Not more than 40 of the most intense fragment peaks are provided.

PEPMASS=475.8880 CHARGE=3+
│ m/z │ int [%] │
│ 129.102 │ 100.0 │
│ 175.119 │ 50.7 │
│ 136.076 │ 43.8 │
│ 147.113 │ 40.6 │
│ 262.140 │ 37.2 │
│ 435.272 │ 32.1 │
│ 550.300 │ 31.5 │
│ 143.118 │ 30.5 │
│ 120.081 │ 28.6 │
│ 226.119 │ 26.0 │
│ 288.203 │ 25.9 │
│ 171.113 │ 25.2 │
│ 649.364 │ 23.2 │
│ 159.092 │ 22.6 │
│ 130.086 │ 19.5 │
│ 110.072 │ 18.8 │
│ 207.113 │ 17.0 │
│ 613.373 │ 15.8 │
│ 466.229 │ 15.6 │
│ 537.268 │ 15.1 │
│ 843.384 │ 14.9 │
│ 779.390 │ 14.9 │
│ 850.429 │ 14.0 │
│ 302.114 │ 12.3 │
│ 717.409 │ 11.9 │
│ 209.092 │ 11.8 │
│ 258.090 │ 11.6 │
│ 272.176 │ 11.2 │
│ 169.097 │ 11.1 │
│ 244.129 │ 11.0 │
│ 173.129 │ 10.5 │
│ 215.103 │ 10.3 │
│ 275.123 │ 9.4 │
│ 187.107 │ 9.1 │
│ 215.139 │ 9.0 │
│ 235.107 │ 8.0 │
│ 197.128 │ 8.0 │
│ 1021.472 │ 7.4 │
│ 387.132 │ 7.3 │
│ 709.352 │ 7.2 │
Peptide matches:
#1 DKPC(cam)EM(ox)VDFIR [98%]
Modifications: carbamidomethylation on C4 and oxidation on M6 | Calculated mass: 1424.6428 Da | Precursor mass error: -0.5 ppm | Matched intensity: 29% | Bonds covered: 6 of 10 | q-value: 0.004 | Measured neutral mass: 1424.642 Da
Ion assignments: 175.119 (y1), 435.272 (y3), 550.300 (y4), 120.081 (immonium F), 226.119 (b2-H2O), 288.203 (y2), 649.364 (y5), 244.129 (b2), 1021.472 (y8-CH4SO), 387.132 (PC(cam)E internal)

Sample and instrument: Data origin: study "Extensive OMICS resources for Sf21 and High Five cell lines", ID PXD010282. Organisms in this study: Spodoptera frugiperda and Trichoplusia ni. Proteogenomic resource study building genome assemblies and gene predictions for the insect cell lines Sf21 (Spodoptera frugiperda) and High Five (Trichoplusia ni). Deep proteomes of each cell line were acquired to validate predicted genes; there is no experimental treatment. Experimental condition: strain: Sf21; material: cells; extract: tryptic peptides, high pH reversed-phase prefractionated; method: MaxQuant Andromeda peak list, HCD FTMS. The protein sample was treated with trypsin for digestion. Peaks come from MaxQuant's processed lists, in which most multiply charged fragments are given as 1+.